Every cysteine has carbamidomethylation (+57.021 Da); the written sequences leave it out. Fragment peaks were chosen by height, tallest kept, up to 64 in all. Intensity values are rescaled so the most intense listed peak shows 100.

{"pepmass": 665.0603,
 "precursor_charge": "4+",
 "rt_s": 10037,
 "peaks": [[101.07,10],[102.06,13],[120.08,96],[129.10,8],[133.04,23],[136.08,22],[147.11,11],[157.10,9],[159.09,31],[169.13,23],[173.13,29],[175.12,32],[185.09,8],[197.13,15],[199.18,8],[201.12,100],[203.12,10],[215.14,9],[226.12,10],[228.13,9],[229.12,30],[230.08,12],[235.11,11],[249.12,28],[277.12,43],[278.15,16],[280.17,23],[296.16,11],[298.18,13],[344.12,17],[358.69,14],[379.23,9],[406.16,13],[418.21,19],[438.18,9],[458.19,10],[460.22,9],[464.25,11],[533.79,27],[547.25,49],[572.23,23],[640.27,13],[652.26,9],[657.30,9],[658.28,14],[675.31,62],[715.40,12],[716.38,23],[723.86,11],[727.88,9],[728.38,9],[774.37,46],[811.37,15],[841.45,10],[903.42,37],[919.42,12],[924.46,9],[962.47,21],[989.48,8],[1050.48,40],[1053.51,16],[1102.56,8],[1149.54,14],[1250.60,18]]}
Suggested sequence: DINDNPPTCPSPVTVFEVQENER
Match probability: 0.99
Modifications: only the fixed ones
Calculated monoisotopic mass: 2656.2075 Da
Matched intensity: 70%
Taxon: Homo sapiens
Precursor neutral mass: 2656.212 Da
Stretches of unproven order: D1-I2, N3-D4, P6-S11, P12-V13, N21-E22
Peak assignments: 101.07 -> Imm-Q | 102.06 -> Imm-E | 120.08 -> Imm-F | 133.04 -> Imm-C(cam) | 157.10 -> int. PS-CO | 169.13 -> int. PV-CO | 175.12 -> y1 | 185.09 -> int. PS | 197.13 -> int. PV | 201.12 -> a2 | 228.13 -> int. IN | 229.12 -> b2 | 230.08 -> int. ND | 249.12 -> int. FE-CO | 277.12 -> int. FE | 278.15 -> int. PPT-H2O | 280.17 -> int. PVT-H2O | 296.16 -> int. PPT | 298.18 -> int. PVT | 344.12 -> int. NDN | 418.21 -> y3 | 458.19 -> b4 | 547.25 -> y4 | 572.23 -> b5 | 640.27 -> int. PPTCPS | 652.26 -> b6-NH3 | 657.30 -> y5-H2O | 658.28 -> y5-NH3 | 675.31 -> y5 | 723.86 -> y12++ | 774.37 -> y6 | 903.42 -> y7 | 1050.48 -> y8 | 1149.54 -> y9 | 1250.60 -> y10

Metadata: Material from Homo sapiens was analysed. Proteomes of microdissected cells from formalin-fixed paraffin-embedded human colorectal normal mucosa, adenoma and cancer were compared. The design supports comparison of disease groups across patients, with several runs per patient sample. Sample details: material: colorectal tissue, microdissected cells (FFPE); clinical group: adenoma. The digestion used trypsin. Fragmentation used: HCD.